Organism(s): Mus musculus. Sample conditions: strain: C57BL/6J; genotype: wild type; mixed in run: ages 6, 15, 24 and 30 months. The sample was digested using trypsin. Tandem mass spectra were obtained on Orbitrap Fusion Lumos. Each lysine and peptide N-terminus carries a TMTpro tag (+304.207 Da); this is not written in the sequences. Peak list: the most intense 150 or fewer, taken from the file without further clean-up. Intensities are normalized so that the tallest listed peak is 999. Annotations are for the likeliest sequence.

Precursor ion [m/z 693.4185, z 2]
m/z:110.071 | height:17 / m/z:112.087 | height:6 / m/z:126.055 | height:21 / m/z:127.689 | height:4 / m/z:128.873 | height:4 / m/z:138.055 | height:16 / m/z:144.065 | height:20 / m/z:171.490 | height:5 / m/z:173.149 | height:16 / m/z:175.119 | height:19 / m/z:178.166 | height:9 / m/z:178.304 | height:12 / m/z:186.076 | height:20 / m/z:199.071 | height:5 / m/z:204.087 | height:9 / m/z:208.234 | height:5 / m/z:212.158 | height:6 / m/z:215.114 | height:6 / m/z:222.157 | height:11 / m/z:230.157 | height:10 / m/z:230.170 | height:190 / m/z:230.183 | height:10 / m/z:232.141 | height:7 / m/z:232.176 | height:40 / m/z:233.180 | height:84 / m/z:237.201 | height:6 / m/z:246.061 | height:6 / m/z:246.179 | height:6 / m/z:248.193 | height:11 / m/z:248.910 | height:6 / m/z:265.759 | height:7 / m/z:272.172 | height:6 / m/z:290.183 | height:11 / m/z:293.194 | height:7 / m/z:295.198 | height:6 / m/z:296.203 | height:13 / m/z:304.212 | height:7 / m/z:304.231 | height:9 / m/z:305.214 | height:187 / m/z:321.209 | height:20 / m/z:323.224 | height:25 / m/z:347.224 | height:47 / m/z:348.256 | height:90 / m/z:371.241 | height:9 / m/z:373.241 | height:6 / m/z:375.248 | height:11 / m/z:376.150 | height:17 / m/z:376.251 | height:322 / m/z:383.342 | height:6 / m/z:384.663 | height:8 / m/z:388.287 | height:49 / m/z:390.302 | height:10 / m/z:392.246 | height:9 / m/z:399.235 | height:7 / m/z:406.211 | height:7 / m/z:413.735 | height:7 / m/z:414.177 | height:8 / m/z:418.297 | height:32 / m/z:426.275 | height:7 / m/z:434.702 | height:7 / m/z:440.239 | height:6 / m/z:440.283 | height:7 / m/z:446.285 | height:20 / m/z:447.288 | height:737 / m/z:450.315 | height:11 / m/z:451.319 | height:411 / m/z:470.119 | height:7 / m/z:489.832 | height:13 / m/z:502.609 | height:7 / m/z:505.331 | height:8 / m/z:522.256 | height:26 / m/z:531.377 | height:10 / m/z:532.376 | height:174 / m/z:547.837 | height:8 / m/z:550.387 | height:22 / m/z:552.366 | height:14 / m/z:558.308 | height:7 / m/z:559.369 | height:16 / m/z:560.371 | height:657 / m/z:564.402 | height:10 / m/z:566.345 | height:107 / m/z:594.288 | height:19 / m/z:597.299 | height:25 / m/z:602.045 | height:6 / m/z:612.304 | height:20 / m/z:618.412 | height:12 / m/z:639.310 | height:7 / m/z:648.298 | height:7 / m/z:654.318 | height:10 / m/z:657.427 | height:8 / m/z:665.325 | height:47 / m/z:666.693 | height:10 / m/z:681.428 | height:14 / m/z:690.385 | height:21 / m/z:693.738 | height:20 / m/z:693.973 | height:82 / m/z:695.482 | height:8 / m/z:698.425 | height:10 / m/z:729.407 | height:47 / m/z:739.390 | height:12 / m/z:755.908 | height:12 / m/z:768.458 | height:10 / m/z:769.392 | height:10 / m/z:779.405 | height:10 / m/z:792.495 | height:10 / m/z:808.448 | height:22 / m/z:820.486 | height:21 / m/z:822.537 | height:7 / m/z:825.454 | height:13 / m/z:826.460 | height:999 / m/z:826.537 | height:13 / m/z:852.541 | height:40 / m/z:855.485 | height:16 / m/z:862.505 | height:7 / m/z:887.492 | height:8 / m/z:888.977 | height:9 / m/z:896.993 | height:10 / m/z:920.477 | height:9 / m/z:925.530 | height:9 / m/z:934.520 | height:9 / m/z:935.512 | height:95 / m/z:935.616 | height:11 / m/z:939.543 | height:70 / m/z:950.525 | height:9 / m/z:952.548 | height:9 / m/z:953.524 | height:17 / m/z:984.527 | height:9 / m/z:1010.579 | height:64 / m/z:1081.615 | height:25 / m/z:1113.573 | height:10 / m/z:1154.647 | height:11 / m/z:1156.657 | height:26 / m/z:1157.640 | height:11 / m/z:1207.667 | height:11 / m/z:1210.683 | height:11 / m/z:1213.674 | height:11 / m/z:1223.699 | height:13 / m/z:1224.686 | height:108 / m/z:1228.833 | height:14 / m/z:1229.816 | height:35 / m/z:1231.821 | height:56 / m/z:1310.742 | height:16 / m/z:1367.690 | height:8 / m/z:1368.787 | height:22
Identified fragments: y1 451.319; y2 566.345; y3 729.407; y4 826.460; y4²⁺ 413.735; y5 939.543; y6 1010.579; b1 376.251; b2 447.288; b3 560.371; b4 657.427; b5 820.486; b6 935.512; y4-H2O 808.448; a1 348.256; a3 532.376; a5 792.495; PYD internal 376.150; intact tag 305.214
Best match: AAIPYDK [99%]
Modified residues: only the fixed ones
Chemical formula: C52[13C]14H106N10[15N]4O17
Bonds covered: 6 of 6
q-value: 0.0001
Organism: Mus musculus
Measured neutral mass: 1384.822 Da
Order taken from the database: none